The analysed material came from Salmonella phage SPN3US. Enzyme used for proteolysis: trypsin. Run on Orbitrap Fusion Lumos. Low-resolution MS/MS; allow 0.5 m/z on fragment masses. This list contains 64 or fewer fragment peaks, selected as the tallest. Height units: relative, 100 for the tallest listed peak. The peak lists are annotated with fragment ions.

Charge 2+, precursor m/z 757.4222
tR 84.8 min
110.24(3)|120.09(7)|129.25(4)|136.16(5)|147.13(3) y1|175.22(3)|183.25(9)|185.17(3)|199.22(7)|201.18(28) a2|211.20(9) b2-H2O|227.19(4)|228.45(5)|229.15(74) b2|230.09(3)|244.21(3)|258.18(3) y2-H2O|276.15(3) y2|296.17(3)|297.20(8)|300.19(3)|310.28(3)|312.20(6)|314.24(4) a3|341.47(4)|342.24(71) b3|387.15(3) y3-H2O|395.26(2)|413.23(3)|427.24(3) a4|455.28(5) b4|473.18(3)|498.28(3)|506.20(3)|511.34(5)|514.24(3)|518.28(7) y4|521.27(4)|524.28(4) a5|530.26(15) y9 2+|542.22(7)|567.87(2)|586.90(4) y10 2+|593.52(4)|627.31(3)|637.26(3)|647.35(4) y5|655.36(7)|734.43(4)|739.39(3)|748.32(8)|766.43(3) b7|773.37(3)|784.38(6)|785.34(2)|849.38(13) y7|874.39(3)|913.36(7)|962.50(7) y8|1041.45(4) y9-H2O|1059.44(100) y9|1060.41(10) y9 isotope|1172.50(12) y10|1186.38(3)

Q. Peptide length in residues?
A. Length: 13 residues.

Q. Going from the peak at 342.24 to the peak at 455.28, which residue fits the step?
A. The peaks are 113.04 apart, matching leucine or isoleucine (L/I) with residue mass 113.08.

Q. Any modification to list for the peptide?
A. No, none to report.

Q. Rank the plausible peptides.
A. DLIIPLTTELEEK (99%)

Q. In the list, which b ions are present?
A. b2, b3, b4 and b7.